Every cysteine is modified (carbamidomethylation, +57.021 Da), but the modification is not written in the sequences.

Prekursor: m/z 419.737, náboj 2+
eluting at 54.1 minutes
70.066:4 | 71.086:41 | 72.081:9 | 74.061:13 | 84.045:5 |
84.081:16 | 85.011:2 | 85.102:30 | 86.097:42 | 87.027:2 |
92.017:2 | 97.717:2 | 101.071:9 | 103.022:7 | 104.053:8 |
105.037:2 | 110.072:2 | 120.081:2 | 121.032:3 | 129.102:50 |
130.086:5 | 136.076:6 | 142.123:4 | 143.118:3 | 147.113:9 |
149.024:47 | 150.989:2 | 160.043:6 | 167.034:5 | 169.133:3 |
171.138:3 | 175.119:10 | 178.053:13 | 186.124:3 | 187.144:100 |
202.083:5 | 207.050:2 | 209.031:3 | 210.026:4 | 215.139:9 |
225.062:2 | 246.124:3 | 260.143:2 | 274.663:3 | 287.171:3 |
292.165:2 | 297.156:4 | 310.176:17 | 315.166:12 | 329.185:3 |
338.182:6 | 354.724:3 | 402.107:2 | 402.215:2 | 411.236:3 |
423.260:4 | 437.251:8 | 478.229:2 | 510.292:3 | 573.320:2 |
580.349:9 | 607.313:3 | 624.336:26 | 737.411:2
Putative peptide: TINSLYK
Chance of being right: 99%
Elemental formula: C38H63N9O12
Matched intensity: 52%
Cleavages seen: 5 of 6
Organism: Staphylococcus aureus
Stretches of unproven order: T1-I2
Explained peaks:
mz,ion
74.061,a1
84.081,imm K-NH3
86.097,imm L/I
129.102,y1-H2O
130.086,y1-NH3
136.076,imm Y
147.113,y1
187.144,a2
215.139,b2
292.165,y2-H2O
297.156,internal INS-H2O
310.176,y2
315.166,internal INS
329.185,b3
423.260,y3
478.229,internal NSLY
510.292,y4
607.313,y5-NH3
624.336,y5

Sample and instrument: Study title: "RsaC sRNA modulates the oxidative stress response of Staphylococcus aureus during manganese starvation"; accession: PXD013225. The sample was prepared from Staphylococcus aureus. Sample details: material: cytoplasmic proteins; method: label-free nanoLC-MS/MS. The enzyme used for digestion was trypsin.